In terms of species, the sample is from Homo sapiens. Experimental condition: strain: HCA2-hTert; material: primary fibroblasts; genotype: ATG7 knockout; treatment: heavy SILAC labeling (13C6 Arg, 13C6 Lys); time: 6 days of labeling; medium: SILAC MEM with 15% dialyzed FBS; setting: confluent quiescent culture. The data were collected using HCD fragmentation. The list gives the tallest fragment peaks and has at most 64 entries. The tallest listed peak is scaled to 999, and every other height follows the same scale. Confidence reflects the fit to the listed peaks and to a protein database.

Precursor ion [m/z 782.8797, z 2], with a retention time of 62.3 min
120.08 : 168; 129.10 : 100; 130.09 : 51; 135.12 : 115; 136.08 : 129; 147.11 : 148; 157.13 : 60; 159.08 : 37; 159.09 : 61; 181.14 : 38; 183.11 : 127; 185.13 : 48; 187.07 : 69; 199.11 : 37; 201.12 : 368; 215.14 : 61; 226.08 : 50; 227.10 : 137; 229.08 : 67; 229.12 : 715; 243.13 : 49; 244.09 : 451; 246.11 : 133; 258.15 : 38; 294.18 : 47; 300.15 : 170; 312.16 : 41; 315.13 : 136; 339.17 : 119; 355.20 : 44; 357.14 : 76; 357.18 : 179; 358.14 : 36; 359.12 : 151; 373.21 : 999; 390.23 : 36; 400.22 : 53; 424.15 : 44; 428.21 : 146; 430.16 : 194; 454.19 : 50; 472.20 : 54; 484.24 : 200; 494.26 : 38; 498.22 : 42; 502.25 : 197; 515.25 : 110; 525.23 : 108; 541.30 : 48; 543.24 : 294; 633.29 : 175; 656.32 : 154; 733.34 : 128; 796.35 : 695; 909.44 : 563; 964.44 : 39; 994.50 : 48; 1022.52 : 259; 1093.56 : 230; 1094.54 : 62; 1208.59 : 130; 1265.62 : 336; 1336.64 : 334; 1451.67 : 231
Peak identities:
- y1-H2O, 129.10
- y1-NH3, 130.09
- immonium Y, 136.08
- y1, 147.11
- AL-CO internal, 157.13
- DA-CO internal, 159.08
- AL internal, 185.13
- DA internal, 187.07
- EP-CO internal, 199.11
- a2, 201.12
- EP internal, 227.10
- b2, 229.12
- DAG internal, 244.09
- y2-H2O, 258.15
- b3, 300.15
- AGDA internal, 315.13
- b4-H2O, 339.17
- y3-H2O, 355.20
- b4, 357.18
- MEP internal, 358.14
- DAGD internal, 359.12
- y3, 373.21
- YME internal, 424.15
- b5-H2O, 454.19
- b5, 472.20
- y4-H2O, 484.24
- y4, 502.25
- a6, 515.25
- b6-H2O, 525.23
- b6, 543.24
- y5, 633.29
- b7, 656.32
- y6, 796.35
- y7, 909.44
- y8, 1022.52
- y9, 1093.56
- y10, 1208.59
- y12, 1336.64
- y13, 1451.67
Possible sequences:
#1 IDAGDALIYMEPEK, secure, 99%
Calculated mass: 1563.7491 Da
Precursor error: -2.7 ppm
Bond coverage: 12 of 13
Protein match: Leucine--tRNA ligase, cytoplasmic (LARS1, Q9P2J5)
Position in protein: 499-512